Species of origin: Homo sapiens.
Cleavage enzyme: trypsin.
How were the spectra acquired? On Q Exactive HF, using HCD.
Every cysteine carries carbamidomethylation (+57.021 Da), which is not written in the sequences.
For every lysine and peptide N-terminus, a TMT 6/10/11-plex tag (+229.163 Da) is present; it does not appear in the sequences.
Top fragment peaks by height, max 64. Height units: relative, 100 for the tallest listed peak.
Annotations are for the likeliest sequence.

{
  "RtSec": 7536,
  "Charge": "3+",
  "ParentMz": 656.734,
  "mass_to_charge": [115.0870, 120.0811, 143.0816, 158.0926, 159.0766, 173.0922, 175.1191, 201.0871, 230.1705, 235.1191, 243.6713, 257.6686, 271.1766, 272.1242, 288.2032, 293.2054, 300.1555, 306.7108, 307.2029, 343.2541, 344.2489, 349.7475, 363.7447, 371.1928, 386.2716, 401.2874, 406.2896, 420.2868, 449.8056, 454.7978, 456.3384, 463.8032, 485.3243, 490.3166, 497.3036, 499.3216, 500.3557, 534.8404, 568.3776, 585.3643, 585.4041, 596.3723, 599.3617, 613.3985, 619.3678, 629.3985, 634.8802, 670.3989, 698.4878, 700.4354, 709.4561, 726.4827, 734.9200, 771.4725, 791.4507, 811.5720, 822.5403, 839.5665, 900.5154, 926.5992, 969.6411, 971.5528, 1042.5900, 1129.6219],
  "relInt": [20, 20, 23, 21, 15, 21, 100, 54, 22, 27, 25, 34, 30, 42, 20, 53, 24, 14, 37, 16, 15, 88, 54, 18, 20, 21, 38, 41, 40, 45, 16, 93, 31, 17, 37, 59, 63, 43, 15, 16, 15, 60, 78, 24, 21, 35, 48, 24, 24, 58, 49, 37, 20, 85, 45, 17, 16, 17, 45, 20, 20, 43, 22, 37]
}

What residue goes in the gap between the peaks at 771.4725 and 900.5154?
The gap amounts to 129.0429; the matching residue is glutamate (E) at residue mass 129.0426.

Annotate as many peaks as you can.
[(115.0870, "int(AA-CO)"), (143.0816, "int(AA)"), (158.0926, "y1-NH3+"), (159.0766, "int(SA)"), (173.0922, "int(AE-CO)"), (175.1191, "y1+"), (201.0871, "int(AE)"), (230.1705, "intact tag"), (257.6686, "b2++"), (271.1766, "y2-NH3+"), (272.1242, "int(AAE)"), (288.2032, "y2+"), (300.1555, "int(AEV)"), (307.2029, "b3++"), (363.7447, "b4++"), (371.1928, "int(AAEV)"), (386.2716, "b1+"), (401.2874, "y3+"), (420.2868, "b5++"), (454.7978, "b6-H2O++"), (463.8032, "b6++"), (490.3166, "b7-H2O++"), (497.3036, "b2-NH3+"), (499.3216, "b7++"), (500.3557, "y4+"), (534.8404, "b8++"), (585.4041, "a3+"), (596.3723, "b3-NH3+"), (599.3617, "b9++"), (613.3985, "b3+"), (629.3985, "y5+"), (634.8802, "b10++"), (670.3989, "b11++"), (698.4878, "a4+"), (700.4354, "y6+"), (709.4561, "b4-NH3+"), (726.4827, "b4+"), (734.9200, "b12++"), (771.4725, "y7+"), (811.5720, "a5+"), (822.5403, "b5-NH3+"), (839.5665, "b5+"), (900.5154, "y8+"), (926.5992, "b6+"), (971.5528, "y9+"), (1042.5900, "y10+"), (1129.6219, "y11+")]

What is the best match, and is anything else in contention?
RQVLLSAAEAAEVILR
Estimated probability: 0.99

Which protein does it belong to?
T-complex protein 1 subunit beta (CCT2, P78371), residues 501 to 516.

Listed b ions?
b1, b2, b3, b4, b5, b6, b7, b8, b9, b10, b11 and b12.

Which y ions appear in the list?
y1, y2, y3, y4, y5, y6, y7, y8, y9, y10 and y11.

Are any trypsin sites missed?
Number missed: 1, directly after R1.